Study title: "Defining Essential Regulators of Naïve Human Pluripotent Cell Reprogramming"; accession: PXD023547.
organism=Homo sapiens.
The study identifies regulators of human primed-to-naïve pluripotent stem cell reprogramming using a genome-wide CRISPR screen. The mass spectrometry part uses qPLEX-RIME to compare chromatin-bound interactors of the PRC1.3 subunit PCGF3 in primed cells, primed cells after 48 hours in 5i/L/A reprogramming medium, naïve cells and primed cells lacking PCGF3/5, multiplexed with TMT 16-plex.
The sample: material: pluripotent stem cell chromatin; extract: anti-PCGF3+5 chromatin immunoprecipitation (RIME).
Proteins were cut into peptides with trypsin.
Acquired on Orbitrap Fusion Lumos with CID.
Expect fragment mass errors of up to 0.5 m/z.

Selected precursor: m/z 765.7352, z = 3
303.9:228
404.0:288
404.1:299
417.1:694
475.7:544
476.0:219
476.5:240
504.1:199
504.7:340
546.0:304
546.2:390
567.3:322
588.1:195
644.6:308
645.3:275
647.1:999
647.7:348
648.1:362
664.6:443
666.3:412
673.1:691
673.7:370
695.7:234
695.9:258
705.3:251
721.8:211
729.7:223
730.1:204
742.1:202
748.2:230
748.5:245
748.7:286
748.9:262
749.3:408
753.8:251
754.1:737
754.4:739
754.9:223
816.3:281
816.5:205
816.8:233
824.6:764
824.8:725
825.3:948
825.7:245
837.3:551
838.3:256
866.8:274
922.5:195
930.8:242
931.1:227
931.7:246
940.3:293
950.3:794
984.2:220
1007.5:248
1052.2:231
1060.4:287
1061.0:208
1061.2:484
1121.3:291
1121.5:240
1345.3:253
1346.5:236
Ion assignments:
- 303.9: y_2 +ER
- 417.1: y_3 +L
- 546.2: y_4 +E
- 647.1: y_5 +T
- 1060.4: y_8 +GNK[+114.0317]
- 588.1: y_9²⁺ +N
- 644.6: y_10²⁺ +N
- 1345.3: y_11 +G
- 673.1: y_11²⁺
- 729.7: y_12²⁺ +L
- 404.1: b_1 +[+304.2071]-V
- 567.3: b_2 +Y
- 666.3: b_3 +V
- 837.3: b_5 +GN
- 950.3: b_6 +L
- 1007.5: b_7 +G
- 1121.5: b_8 +N
- 825.3: b_12²⁺
- 940.3: b_14²⁺ +TE
- 1061.2: b_16²⁺ +LE
- 705.3: b_4-H2O
- 930.8: b_14-H2O²⁺
- 838.3: b_5 M+1
Leading candidate: [+304.2071]-VYVGNLGNNGNK[+114.0317]TELER (fair, 75%)